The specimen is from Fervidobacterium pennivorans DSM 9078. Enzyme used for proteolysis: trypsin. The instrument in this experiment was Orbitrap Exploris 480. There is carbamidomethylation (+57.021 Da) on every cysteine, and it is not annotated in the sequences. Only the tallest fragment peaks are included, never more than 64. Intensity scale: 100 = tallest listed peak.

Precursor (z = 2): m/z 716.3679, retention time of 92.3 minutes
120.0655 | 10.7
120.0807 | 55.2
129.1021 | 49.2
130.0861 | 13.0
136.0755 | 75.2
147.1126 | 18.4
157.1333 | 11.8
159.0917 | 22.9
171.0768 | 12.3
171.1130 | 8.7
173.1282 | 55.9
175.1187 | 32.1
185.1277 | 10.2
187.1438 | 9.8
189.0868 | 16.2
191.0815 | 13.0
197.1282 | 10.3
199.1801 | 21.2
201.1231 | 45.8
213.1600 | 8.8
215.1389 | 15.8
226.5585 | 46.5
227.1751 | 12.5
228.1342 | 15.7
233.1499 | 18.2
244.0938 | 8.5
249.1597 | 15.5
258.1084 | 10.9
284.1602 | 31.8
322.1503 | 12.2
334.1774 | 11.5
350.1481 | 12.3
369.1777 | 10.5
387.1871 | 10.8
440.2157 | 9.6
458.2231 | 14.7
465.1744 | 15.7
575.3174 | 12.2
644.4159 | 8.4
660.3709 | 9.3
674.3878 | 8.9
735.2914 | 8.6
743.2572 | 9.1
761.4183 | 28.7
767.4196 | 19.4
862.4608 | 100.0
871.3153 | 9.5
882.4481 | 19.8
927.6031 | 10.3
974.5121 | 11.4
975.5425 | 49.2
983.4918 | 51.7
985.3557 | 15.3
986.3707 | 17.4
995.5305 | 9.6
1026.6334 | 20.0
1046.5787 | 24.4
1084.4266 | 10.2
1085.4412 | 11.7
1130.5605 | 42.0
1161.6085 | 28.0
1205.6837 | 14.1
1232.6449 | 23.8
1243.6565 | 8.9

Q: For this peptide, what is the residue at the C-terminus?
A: R (arginine).

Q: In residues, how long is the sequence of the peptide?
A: 12 residues.

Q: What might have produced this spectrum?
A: STLFTDNAFLFR
Posterior probability: 0.99

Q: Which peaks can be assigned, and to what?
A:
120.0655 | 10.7 [n/a]
120.0807 | 55.2 [imm. F]
129.1021 | 49.2 [n/a]
130.0861 | 13.0 [n/a]
136.0755 | 75.2 [n/a]
147.1126 | 18.4 [n/a]
157.1333 | 11.8 [n/a]
159.0917 | 22.9 [n/a]
171.0768 | 12.3 [b2-H2O]
171.1130 | 8.7 [n/a]
173.1282 | 55.9 [n/a]
175.1187 | 32.1 [y1]
185.1277 | 10.2 [n/a]
187.1438 | 9.8 [n/a]
189.0868 | 16.2 [b2]
191.0815 | 13.0 [n/a]
197.1282 | 10.3 [n/a]
199.1801 | 21.2 [n/a]
201.1231 | 45.8 [n/a]
213.1600 | 8.8 [n/a]
215.1389 | 15.8 [n/a]
226.5585 | 46.5 [n/a]
227.1751 | 12.5 [n/a]
228.1342 | 15.7 [n/a]
233.1499 | 18.2 [n/a]
244.0938 | 8.5 [n/a]
249.1597 | 15.5 [n/a]
258.1084 | 10.9 [n/a]
284.1602 | 31.8 [b3-H2O]
322.1503 | 12.2 [n/a]
334.1774 | 11.5 [n/a]
350.1481 | 12.3 [n/a]
369.1777 | 10.5 [n/a]
387.1871 | 10.8 [n/a]
440.2157 | 9.6 [n/a]
458.2231 | 14.7 [n/a]
465.1744 | 15.7 [n/a]
575.3174 | 12.2 [n/a]
644.4159 | 8.4 [n/a]
660.3709 | 9.3 [n/a]
674.3878 | 8.9 [n/a]
735.2914 | 8.6 [n/a]
743.2572 | 9.1 [n/a]
761.4183 | 28.7 [n/a]
767.4196 | 19.4 [y6]
862.4608 | 100.0 [n/a]
871.3153 | 9.5 [n/a]
882.4481 | 19.8 [y7]
927.6031 | 10.3 [n/a]
974.5121 | 11.4 [n/a]
975.5425 | 49.2 [n/a]
983.4918 | 51.7 [y8]
985.3557 | 15.3 [n/a]
986.3707 | 17.4 [n/a]
995.5305 | 9.6 [n/a]
1026.6334 | 20.0 [n/a]
1046.5787 | 24.4 [n/a]
1084.4266 | 10.2 [n/a]
1085.4412 | 11.7 [n/a]
1130.5605 | 42.0 [y9]
1161.6085 | 28.0 [n/a]
1205.6837 | 14.1 [n/a]
1232.6449 | 23.8 [n/a]
1243.6565 | 8.9 [y10]

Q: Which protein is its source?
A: Uncharacterized protein (Ferpe_1169, H9UCM3), residues 773 to 784.

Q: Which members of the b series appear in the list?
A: b2.

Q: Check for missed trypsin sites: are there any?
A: No, none.